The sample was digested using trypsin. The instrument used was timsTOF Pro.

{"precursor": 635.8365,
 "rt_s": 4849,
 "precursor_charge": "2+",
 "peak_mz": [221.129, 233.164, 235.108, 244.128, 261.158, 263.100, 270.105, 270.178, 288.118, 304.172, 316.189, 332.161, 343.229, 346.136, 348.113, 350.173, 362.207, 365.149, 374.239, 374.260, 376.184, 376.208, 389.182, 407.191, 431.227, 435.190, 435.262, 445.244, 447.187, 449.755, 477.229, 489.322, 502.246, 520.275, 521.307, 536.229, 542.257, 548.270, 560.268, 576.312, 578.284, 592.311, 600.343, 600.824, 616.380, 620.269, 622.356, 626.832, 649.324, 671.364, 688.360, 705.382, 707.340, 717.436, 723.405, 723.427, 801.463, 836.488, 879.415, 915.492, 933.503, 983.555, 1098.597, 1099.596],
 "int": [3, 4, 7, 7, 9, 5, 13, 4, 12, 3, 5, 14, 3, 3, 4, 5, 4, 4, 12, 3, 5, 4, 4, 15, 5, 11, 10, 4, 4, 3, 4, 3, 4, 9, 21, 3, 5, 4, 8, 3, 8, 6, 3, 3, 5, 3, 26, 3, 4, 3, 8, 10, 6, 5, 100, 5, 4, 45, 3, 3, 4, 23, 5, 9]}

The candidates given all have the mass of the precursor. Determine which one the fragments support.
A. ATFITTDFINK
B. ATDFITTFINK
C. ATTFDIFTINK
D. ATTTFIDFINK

Which one? B, ATDFITTFINK.

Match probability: 99%
Identified fragments:
261.158,y(2)
374.239,y(3)
521.307,y(4)
622.356,y(5)
723.405,y(6)
362.207,y(6)++
836.488,y(7)
983.555,y(8)
1098.597,y(9)
288.118,b(3)
435.190,b(4)
548.270,b(5)
649.324,b(6)
244.128,y(2)-NH3
705.382,y(6)-H2O
270.105,b(3)-H2O
879.415,b(8)-H2O
407.191,a(4)
520.275,a(5)
626.832,parent-H2O++
316.189,internal ITT
332.161,internal TTF-H2O
350.173,internal TTF
376.184,internal DFI